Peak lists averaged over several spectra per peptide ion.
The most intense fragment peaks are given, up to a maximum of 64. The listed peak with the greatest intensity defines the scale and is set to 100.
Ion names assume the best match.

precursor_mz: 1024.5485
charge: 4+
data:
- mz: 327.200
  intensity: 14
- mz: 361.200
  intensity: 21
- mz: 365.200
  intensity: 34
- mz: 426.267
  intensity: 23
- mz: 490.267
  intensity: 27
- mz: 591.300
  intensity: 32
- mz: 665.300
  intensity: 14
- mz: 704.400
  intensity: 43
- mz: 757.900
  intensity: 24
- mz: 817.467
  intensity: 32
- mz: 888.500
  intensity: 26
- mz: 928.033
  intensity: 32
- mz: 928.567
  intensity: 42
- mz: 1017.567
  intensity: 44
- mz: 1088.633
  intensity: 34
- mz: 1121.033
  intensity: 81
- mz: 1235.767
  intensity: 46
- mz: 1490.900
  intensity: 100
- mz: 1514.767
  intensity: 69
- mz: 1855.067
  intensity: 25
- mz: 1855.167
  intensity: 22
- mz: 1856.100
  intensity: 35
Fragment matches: 490.267 y_4, 591.300 y_5 +T, 704.400 y_6 +L, 817.467 y_7 +L, 888.500 y_8 +A, 1017.567 y_9 +E, 1088.633 y_10 +A, 1514.767 y_14, 757.900 y_14^2+, 1121.033 y_22^2+, 327.200 b_4, 426.267 b_5 +V, 1235.767 b_12, 1490.900 b_15 +PAS, 1855.067 b_19, 928.033 b_19^2+, 1856.100 b_19 iso1
Proposed sequence: ALAAVLLQALDRPASPPAVPAGSQQGTPEEAAEALLTESVR (good, 90%)
Monoisotopic mass: 4094.1648 Da | Share of listed intensity explained: 84% | From protein: Neurosecretory protein VGF (Vgf, P20156) | Residues the ladder does not order: A1-A4, L6-R12, P13-S15, P16-V19, P20-T27, P28-A31, E38-R41

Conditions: The biological source of the sample is Rattus norvegicus. Fragmentation technique: CID.